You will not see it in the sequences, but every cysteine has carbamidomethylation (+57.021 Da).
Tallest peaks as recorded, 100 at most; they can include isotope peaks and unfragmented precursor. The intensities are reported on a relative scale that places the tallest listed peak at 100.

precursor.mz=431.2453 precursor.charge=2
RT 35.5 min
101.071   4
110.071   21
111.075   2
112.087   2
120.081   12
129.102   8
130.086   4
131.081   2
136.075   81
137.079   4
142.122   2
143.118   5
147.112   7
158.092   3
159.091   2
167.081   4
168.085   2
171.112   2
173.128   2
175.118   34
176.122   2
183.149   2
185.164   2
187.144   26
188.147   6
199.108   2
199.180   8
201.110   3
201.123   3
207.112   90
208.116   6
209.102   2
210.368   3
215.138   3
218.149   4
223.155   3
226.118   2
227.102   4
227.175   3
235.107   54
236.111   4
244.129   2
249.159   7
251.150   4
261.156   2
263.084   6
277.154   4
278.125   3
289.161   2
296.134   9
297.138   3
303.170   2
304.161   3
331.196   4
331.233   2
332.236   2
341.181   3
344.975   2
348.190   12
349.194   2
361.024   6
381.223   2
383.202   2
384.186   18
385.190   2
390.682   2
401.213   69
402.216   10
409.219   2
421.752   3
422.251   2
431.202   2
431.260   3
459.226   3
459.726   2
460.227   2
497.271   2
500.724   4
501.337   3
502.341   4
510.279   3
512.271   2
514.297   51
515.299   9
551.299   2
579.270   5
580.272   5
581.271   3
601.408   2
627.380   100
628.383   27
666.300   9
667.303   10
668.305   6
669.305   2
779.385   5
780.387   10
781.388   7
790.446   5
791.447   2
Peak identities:
175.118 → y1
304.161 → y2
401.213 → y3
514.297 → y4
627.380 → y5
790.446 → y6
235.107 → b2
348.190 → b3
158.092 → y1-NH3
383.202 → y3-H2O
384.186 → y3-NH3
497.271 → y4-NH3
207.112 → a2
199.108 → internal-PE-CO
199.180 → internal-LL-CO
227.102 → internal-PE
227.175 → internal-LL
249.159 → internal-YL-CO
277.154 → internal-YL
112.087 → imm R-NH3
136.075 → imm Y
137.079 → imm Y M+1
176.122 → y1 M+1
208.116 → a2 M+1
236.111 → b2 M+1
349.194 → b3 M+1
385.190 → y3-NH3 M+1
402.216 → y3 M+1
515.299 → y4 M+1
628.383 → y5 M+1
791.447 → y6 M+1
Best match: AYLLPER
Certainty: 99%
Alternatives: none
PTMs: none
Chemical formula: C40H64N10O11
Calculated monoisotopic mass: 860.4756 Da
Precursor mass error: +0.5 ppm
Cleavages seen: 6 of 6
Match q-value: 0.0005
Precursor neutral mass: 860.476 Da

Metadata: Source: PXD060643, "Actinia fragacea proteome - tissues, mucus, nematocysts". The biological material was derived from Actinia fragacea. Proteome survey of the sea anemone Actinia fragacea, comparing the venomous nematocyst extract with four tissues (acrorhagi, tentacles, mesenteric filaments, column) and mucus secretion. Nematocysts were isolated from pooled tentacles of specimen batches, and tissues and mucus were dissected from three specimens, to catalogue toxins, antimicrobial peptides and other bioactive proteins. Recorded for this sample: material: nematocysts; extract: SDT buffer protein extract, trypsin digest. Proteolysis: trypsin. Data were collected on Q Exactive HF.